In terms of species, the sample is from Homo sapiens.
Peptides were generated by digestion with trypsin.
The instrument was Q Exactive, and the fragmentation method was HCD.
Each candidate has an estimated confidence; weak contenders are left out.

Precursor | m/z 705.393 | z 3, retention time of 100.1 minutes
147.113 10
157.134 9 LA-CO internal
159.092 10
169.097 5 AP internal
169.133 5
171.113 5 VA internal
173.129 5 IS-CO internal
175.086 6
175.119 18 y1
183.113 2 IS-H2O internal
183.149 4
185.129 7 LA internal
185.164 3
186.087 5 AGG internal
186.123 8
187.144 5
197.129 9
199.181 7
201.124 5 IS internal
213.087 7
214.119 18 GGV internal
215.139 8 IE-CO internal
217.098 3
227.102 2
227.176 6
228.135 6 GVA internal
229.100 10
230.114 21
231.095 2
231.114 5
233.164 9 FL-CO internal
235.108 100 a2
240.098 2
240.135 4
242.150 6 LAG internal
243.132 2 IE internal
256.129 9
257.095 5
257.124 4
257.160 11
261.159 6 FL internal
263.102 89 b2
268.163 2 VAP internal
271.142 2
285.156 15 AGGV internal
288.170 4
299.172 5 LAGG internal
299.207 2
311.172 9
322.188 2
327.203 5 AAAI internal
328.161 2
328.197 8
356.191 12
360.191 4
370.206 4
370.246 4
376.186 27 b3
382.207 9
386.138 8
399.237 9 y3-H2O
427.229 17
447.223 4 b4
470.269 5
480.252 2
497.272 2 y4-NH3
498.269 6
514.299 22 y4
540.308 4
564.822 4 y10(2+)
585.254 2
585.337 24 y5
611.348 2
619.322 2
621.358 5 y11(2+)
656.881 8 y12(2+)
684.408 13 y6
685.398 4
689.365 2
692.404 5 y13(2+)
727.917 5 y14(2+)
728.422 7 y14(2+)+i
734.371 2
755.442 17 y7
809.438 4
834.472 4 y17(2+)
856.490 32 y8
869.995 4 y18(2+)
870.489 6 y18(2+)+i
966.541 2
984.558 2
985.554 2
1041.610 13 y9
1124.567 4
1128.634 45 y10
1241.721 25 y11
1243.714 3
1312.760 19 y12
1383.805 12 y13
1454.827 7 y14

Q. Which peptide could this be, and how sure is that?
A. DFLAGGVAAAISK[+57.0215]TAVAPIER, 90%

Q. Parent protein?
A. ADP/ATP translocase 2 (SLC25A5, P05141), residues 11 to 31.

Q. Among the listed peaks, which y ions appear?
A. y1, y4, y5, y6, y7, y8, y9, y10, y11, y12, y13, y14, y17 and y18.